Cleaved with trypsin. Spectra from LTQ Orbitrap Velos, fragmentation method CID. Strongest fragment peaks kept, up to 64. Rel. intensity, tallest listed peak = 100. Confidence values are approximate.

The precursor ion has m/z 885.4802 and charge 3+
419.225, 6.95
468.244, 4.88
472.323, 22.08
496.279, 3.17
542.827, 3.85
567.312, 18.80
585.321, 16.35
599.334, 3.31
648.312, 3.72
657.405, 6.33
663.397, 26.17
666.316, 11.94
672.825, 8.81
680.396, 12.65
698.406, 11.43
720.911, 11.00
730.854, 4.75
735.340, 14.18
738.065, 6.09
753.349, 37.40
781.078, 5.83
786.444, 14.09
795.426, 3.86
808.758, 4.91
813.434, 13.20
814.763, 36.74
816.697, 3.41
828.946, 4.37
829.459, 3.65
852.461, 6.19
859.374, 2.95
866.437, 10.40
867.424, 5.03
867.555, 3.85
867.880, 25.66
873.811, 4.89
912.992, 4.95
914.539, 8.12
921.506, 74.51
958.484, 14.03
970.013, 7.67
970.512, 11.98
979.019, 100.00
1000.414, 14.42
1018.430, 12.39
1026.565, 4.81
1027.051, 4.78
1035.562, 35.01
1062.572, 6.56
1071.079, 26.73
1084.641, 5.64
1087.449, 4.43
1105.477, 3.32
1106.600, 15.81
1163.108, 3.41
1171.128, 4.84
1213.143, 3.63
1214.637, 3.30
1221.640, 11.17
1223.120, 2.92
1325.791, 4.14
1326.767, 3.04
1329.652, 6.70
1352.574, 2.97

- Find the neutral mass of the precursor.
  2653.419 Da, i.e. (m/z − 1.00728) × 3.

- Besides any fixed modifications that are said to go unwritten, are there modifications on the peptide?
  Affirmative: deamidation on N8.

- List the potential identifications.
  VLTEAAIN[+0.9840]GKTDDLQGLKENVIVGR
Confidence: confident, 99%

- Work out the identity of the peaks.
  y(18)(2+) 979.02, y(17)(2+) 921.51, y(23)(3+) 814.76, y(19)(2+) 1035.56, y(20)(2+) 1071.08, y(12)(2+) 663.40, b(6)-H2O 567.31, b(6) 585.32, y(21)(2+) 1106.60, y(7) 786.44, b(8) 813.43, b(7)-H2O 680.40, y(18)-NH3(2+) 970.51, b(7) 698.41, y(23)(2+) 1221.64, y(13)(2+) 720.91, y(8) 914.54, y(18)-H2O(2+) 970.01, b(13) 1329.65, y(20)-NH3(2+) 1062.57, y(6) 657.41, y(24)(3+) 852.46, y(22)(3+) 781.08, y(10) 1084.64, y(17)-NH3(2+) 912.99, y(22)(2+) 1171.13, y(19)-H2O(2+) 1026.57, y(19)-NH3(2+) 1027.05, y(15)(2+) 828.95, y(12) 1325.79, b(8)-H2O 795.43, y(10)(2+) 542.83, b(5)-H2O 496.28